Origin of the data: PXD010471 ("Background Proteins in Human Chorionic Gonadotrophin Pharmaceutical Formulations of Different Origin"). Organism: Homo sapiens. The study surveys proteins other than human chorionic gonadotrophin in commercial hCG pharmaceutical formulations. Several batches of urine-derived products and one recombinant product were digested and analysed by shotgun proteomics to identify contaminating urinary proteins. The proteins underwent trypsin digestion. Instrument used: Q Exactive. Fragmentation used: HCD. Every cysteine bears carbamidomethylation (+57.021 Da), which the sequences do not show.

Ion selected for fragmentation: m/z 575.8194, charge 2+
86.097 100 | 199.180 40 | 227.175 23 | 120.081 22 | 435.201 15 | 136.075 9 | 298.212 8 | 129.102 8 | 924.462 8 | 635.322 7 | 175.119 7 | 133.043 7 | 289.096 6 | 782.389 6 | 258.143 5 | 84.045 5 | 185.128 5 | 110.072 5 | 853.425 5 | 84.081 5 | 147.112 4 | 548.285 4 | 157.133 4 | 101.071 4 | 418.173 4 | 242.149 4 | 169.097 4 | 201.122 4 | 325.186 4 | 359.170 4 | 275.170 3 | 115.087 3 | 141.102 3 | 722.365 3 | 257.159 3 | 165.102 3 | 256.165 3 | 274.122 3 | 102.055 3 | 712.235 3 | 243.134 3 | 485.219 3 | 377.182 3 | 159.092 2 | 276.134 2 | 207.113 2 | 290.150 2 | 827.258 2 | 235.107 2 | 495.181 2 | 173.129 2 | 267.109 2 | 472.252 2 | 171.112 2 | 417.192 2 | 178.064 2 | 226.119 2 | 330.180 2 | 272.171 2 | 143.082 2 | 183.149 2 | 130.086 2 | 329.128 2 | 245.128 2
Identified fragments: y_1 +K = 147.112; y_2 +Q = 275.170; y_3 +C = 435.201; y_4 +I = 548.285; y_5 +S = 635.322; y_6 +F = 782.389; y_7 +A = 853.425; y_8 +A = 924.462; b_2 +IL = 227.175; b_3 +A = 298.212; y_1-H2O = 129.102; y_1-NH3 = 130.086; y_2-H2O = 257.159; y_2-NH3 = 258.143; y_3-H2O = 417.192; y_3-NH3 = 418.173; a_2 = 199.180; internal-AA-CO = 115.087; internal-AA = 143.082; internal-LA-CO = 157.133; internal-SI-CO = 173.129; internal-LA = 185.128; internal-SI = 201.122; internal-FS-CO = 207.113; internal-FS = 235.107; internal-LAA = 256.165; internal-IC = 274.122; internal-CQ = 289.096; internal-AAF = 290.150; internal-AAFS = 377.182; imm Q-NH3 = 84.045; imm K-NH3 = 84.081; imm L/I = 86.097; imm Q = 101.071; imm F = 120.081; imm C(cam) = 133.043
Possible sequences:
#1 ILAAFSICQK (99%)
Modifications: only the fixed ones
Theoretical neutral mass: 1149.6216 Da
Precursor mass error: +2.3 ppm
Backbone bonds with an ion: 8 of 9
Protein match: Oxidized low-density lipoprotein receptor 1 (OLR1, P78380)
Location: 257-266
Neutral mass: 1149.624 Da
Order not shown by the fragments: none